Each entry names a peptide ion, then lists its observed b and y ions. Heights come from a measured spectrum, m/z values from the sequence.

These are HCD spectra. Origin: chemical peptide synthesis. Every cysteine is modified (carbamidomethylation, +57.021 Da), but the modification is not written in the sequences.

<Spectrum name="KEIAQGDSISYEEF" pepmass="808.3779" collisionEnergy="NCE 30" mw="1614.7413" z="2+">
<mz>166.086 258.145 295.129 371.229 415.206 424.171 442.266 515.264 570.325 587.235 596.796 627.346 661.317 674.267 742.373 787.351 829.405 942.489 1029.521 1192.584 1321.627 1450.670</mz>
<rel_int>100.0 10.8 26.2 27.3 2.9 10.0 24.8 11.7 30.3 6.4 3.7 6.1 7.6 3.6 31.2 2.0 30.4 69.5 64.2 36.5 37.2 5.2</rel_int>
<label>"y1" "b2" "y2" "b3" "b8^2" "y3" "b4" "b10^2" "b5" "y4" "b11^2" "b6" "b12^2" "y5" "b7" "y6" "b8" "b9" "b10" "b11" "b12" "b13"</label>
</Spectrum>

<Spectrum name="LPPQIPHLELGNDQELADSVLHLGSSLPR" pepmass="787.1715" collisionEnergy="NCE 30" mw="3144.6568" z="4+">
<mz>175.119 211.144 272.172 392.229 433.746 436.255 472.288 490.288 513.293 539.822 549.340 559.320 583.338 598.345 616.341 640.852 676.370 707.703 729.425 732.912 776.910 783.451 788.412 797.433 806.420 834.098 841.431 861.463 866.484 904.143 918.976 975.998 979.181 1004.508 1011.531 1025.578 1061.050 1078.637 1125.572 1165.669 1182.114 1250.643 1280.696 1299.170 1351.733 1464.817</mz>
<rel_int>4.6 37.1 11.2 8.9 19.5 15.1 2.0 8.0 15.1 1.4 2.5 6.4 13.0 1.4 50.7 11.5 25.8 1.9 34.6 22.9 2.7 5.5 7.5 17.9 2.4 4.9 11.2 10.0 69.0 9.6 12.0 7.5 100.0 26.5 9.5 4.7 14.7 5.3 11.7 8.1 6.7 5.3 9.7 26.6 9.1 5.1</rel_int>
<label>"y1" "b2" "y2" "b7^2" "y8^2" "b4" "y4" "y9^2" "b9^2" "y10^2" "b5" "y5" "y11^2" "b11^2" "y6" "y12^2" "y13^2" "y20^3" "y7" "y14^2" "b14^2" "b7" "y22^3" "y15^2" "b22^3" "y23^3" "b15^2" "y16^2" "y8" "y25^3" "y17^2" "y18^2" "y27^3" "y19^2" "y28^3" "b9" "y20^2" "y10" "y21^2" "y11" "y22^2" "y23^2" "y12" "y24^2" "y13" "y14"</label>
</Spectrum>

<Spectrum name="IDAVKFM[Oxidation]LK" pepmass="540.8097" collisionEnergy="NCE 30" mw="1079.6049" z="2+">
<mz>147.113 229.118 260.197 300.155 341.701 391.236 399.224 407.232 411.215 426.754 484.268 527.319 554.301 674.387 682.396 781.464 821.423 852.501 934.507 967.528</mz>
<rel_int>15.5 59.6 6.3 58.2 8.9 8.4 7.8 7.4 1.1 74.2 100.0 1.2 38.8 2.5 56.2 21.9 6.6 31.7 4.0 26.4</rel_int>
<label>"y1" "b2" "y2" "b3" "y5^2" "y6^2" "b4" "y3" "b7^2" "y7^2" "y8^2" "b5" "y4" "b6" "y5" "y6" "b7" "y7" "b8" "y8"</label>
</Spectrum>

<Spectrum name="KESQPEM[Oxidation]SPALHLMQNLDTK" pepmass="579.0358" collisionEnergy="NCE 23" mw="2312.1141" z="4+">
<mz>147.113 173.092 248.160 258.145 285.648 345.177 350.169 363.187 423.687 460.915 467.203 473.235 489.926 538.937 550.282 570.288 575.276 590.314 614.303 642.342 676.319 690.869 699.331 718.373 734.385 807.903 849.413 872.424</mz>
<rel_int>9.7 1.4 20.2 1.6 6.7 2.5 22.5 1.8 19.9 19.5 5.5 67.8 2.6 11.6 3.0 36.6 24.4 2.9 46.3 6.4 2.2 90.1 16.5 6.7 79.7 100.0 3.1 3.2</rel_int>
<label>"y1" "b3^2" "y2" "b2" "b5^2" "b3" "b6^2" "y3" "b7^2" "y12^3" "b8^2" "b4" "y13^3" "y14^3" "y9^2" "b5" "b15^3" "y5" "y16^3" "y11^2" "b12^2" "y12^2" "b6" "y6" "y13^2" "y14^2" "y7" "y15^2"</label>
</Spectrum>

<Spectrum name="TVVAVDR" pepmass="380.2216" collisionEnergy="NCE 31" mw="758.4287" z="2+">
<mz>175.119 201.123 290.146 300.192 371.229 389.214 460.251 559.320 658.388</mz>
<rel_int>24.5 28.7 2.6 1.4 1.8 9.7 35.5 100.0 2.3</rel_int>
<label>"y1" "b2" "y2" "b3" "b4" "y3" "y4" "y5" "y6"</label>
</Spectrum>

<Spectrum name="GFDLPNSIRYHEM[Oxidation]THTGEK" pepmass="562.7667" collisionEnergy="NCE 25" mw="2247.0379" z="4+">
<mz>147.113 205.097 286.145 320.124 433.208 474.708 506.577 571.283 573.602 605.953 643.648 644.304 650.825 681.990 702.820 731.336 759.362 802.878 859.899 908.426 958.441</mz>
<rel_int>2.3 12.1 1.0 18.8 1.5 1.7 0.7 0.7 2.0 100.0 24.4 18.2 0.8 89.0 1.7 1.0 3.0 2.1 5.1 16.4 0.8</rel_int>
<label>"y1" "b2" "y5^2" "b3" "b4" "y8^2" "y12^3" "y5" "y14^3" "y15^3" "y16^3" "b6" "b11^2" "y17^3" "y11^2" "b7" "y12^2" "y13^2" "y14^2" "y15^2" "b16^2"</label>
</Spectrum>

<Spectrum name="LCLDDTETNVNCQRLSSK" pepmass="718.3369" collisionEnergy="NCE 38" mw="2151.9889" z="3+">
<mz>147.113 234.145 274.122 590.362 653.830 718.352 878.451 992.494 1091.563 1205.606 1306.653</mz>
<rel_int>21.8 9.7 24.7 7.5 9.3 100.0 10.2 29.3 11.9 11.2 8.9</rel_int>
<label>"y1" "y2" "b2" "y5" "y11^2" "y12^2" "y7" "y8" "y9" "y10" "y11"</label>
</Spectrum>

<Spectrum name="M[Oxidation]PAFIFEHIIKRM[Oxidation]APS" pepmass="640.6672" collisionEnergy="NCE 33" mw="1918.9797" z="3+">
<mz>106.050 203.103 245.095 274.140 316.133 353.189 409.731 466.273 495.231 534.803 577.276 599.324 608.315 672.858 705.371 729.400 802.935 818.455 838.453 852.396 859.449 886.979 931.539 1068.598 1197.641</mz>
<rel_int>2.7 100.0 70.2 6.0 42.3 1.7 4.5 13.4 16.1 32.5 22.5 14.4 8.4 41.7 38.8 22.3 26.1 59.4 19.1 8.1 3.4 10.5 26.6 9.6 3.5</rel_int>
<label>"y1" "y2" "b2" "y3" "b3" "y6^2" "y7^2" "y8^2" "b8^2" "y9^2" "y5" "y10^2" "b10^2" "y11^2" "y6" "y12^2" "y13^2" "y7" "y14^2" "b7" "b14^2" "y15^2" "y8" "y9" "y10"</label>
</Spectrum>

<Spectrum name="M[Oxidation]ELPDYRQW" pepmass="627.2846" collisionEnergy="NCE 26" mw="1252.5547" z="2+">
<mz>205.097 277.085 333.156 390.169 432.704 487.222 489.246 489.257 525.240 602.249 652.320 765.312 767.347 864.400 921.413 977.484 1049.472 1106.526</mz>
<rel_int>2.0 36.3 0.5 57.1 8.5 0.3 7.3 7.3 1.9 0.9 17.5 0.5 3.3 100.0 1.3 15.3 1.4 2.1</rel_int>
<label>"y1" "b2" "y2" "b3" "y6^2" "b4" "y7^2" "y3" "b8^2" "b5" "y4" "b6" "y5" "y6" "b7" "y7" "b8" "y8"</label>
</Spectrum>

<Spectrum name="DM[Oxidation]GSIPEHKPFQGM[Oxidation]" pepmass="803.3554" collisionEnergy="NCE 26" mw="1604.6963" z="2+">
<mz>166.053 223.075 263.070 320.091 351.133 407.123 498.202 520.207 543.755 595.254 600.298 643.814 672.324 692.322 720.832 723.349 745.842 860.408 883.361 1011.456 1086.504 1199.588 1343.641</mz>
<rel_int>10.0 4.7 15.5 12.3 3.7 30.0 3.2 12.4 21.9 27.7 7.9 3.6 12.4 4.8 5.8 10.6 26.4 9.8 4.5 6.2 100.0 7.5 3.5</rel_int>
<label>"y1" "y2" "b2" "b3" "y3" "b4" "y4" "b5" "y9^2" "y5" "y10^2" "y11^2" "y12^2" "b12^2" "b13^2" "y6" "y13^2" "y7" "b8" "b9" "y9" "y10" "y12"</label>
</Spectrum>

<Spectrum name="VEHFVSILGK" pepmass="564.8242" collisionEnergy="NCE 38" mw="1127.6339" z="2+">
<mz>147.113 204.134 229.118 317.218 350.177 366.177 430.302 450.769 513.246 515.290 517.334 612.314 616.403 699.346 763.471 812.430 900.530 925.514 982.536 1029.573</mz>
<rel_int>33.5 100.0 7.8 51.6 1.1 66.3 7.5 46.6 28.1 3.1 22.3 14.4 24.2 14.7 27.8 3.2 6.3 0.6 0.2 0.9</rel_int>
<label>"y1" "y2" "b2" "y3" "b6^2" "b3" "y4" "y8^2" "b4" "y9^2" "y5" "b5" "y6" "b6" "y7" "b7" "y8" "b8" "b9" "y9"</label>
</Spectrum>

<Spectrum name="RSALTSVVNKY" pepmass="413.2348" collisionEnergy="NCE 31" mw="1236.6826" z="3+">
<mz>182.081 262.147 265.158 310.176 315.178 424.219 428.262 523.287 529.309 616.341 622.356 709.388 715.410</mz>
<rel_int>100.0 2.2 2.0 28.6 34.1 20.3 47.0 24.9 13.4 27.3 5.0 10.1 4.6</rel_int>
<label>"y1" "y4^2" "b5^2" "y2" "b3" "y3" "b4" "y4" "b5" "b6" "y5" "y6" "b7"</label>
</Spectrum>

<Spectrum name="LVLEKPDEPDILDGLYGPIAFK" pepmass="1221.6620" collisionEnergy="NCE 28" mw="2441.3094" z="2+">
<mz>147.113 213.160 294.181 326.244 365.218 455.286 575.355 583.381 632.377 767.904 795.440 795.461 824.435 824.446 908.524 924.504 930.475 965.545 994.522 1059.044 1080.572 1115.586 1136.583 1148.609 1165.120 1193.656 1249.667 1306.741 1362.751 1477.778 1518.820 1647.863 1647.884 1762.890 1810.947 1859.943 1867.969 1988.037</mz>
<rel_int>2.6 36.5 10.9 31.5 14.6 51.4 14.6 24.8 31.1 4.9 32.2 32.2 4.3 4.3 3.0 27.5 10.6 51.3 45.5 7.0 11.2 25.6 10.1 2.6 2.7 13.7 6.3 16.4 4.3 18.9 42.2 21.8 21.8 4.3 9.8 100.0 3.5 6.1</rel_int>
<label>"y1" "b2" "y2" "b3" "y3" "b4" "y5" "b5" "y6" "b14^2" "y7" "b7" "y15^2" "b15^2" "y8" "b8" "y17^2" "y9" "y18^2" "y19^2" "y10" "y20^2" "b10" "b21^2" "y21^2" "y11" "b11" "y12" "b12" "b13" "y14" "y15" "b15" "y16" "b16" "y17" "b17" "y18"</label>
</Spectrum>